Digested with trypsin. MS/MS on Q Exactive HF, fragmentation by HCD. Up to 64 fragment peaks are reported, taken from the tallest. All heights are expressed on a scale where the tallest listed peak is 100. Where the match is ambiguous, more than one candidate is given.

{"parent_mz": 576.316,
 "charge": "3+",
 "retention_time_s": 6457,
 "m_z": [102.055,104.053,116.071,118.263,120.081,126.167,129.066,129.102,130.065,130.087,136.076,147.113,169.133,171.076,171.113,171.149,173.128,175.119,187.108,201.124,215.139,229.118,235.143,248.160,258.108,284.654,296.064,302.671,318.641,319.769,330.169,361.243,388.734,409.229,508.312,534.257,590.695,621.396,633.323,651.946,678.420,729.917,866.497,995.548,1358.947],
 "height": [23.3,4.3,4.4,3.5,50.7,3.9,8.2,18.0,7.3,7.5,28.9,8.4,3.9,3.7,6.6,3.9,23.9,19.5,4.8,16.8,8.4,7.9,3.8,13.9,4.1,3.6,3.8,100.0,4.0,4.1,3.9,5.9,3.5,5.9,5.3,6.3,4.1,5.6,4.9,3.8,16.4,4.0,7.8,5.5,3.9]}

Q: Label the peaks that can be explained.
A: {"imm. E": 102.055, "y2-NH3 2+": 116.071, "imm. F": 120.081, "y1-H2O": 129.102, "y1-NH3": 130.087, "imm. Y": 136.076, "y1": 147.113, "b2": 171.113, "y2": 248.160, "GAE internal": 258.108, "y3": 361.243, "y4": 508.312, "b5": 534.257, "y5": 621.396, "b6": 633.323, "y6": 678.420, "y8": 866.497, "y9": 995.548}

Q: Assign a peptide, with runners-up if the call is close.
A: LGAEYVVESTGLFLTK
Assignment confidence: very high

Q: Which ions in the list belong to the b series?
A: b2, b5 and b6.